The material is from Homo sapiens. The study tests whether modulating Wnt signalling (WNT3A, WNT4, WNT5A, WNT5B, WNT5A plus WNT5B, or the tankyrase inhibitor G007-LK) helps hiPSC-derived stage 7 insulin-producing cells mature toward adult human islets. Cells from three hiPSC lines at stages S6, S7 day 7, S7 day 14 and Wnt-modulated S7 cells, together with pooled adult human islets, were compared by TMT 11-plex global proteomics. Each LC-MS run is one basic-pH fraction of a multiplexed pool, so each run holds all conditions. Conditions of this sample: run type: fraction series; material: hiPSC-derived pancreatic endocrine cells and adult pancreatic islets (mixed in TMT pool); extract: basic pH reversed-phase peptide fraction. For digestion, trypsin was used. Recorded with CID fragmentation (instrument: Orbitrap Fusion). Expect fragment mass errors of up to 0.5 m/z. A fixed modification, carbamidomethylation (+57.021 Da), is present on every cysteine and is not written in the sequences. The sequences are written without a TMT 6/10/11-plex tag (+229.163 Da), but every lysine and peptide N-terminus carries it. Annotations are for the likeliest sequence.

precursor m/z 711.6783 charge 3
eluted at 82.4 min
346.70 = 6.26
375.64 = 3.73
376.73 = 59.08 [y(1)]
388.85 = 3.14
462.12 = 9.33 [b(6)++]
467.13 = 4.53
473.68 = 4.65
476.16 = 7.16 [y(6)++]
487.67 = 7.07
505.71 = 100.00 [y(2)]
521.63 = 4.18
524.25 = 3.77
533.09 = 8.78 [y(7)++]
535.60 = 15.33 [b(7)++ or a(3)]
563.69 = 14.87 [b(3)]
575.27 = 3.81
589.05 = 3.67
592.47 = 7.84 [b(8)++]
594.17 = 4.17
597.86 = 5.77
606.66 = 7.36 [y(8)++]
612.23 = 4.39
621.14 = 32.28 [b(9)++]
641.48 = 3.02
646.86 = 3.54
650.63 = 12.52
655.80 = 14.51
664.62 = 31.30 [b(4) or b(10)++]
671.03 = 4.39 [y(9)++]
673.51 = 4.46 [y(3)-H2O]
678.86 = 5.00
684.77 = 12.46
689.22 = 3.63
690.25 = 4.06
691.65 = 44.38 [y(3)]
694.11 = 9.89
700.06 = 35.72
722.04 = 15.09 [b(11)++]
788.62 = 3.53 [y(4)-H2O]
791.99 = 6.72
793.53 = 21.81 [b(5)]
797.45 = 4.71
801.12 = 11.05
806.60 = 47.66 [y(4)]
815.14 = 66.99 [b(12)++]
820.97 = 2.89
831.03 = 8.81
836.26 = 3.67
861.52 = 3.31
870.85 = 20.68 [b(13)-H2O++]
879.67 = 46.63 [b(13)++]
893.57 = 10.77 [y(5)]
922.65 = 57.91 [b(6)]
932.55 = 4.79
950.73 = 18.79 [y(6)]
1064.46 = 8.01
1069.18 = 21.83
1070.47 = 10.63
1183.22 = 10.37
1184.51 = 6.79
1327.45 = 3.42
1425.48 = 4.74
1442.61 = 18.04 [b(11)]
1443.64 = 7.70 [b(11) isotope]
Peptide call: SM(ox)VTEEFNGSDWEK (prob. 0.99)
Molecular formula: C87[13C]8H143N19[15N]2O32S | Calculated monoisotopic mass: 2132.0138 Da | Backbone bonds with an ion: 10 of 13 | Protein match: Centromere protein V (CENPV, Q7Z7K6) | Location: 248-261 | Neutral mass: 2132.013 Da | Stretches of unproven order: S1-V3, T4-E5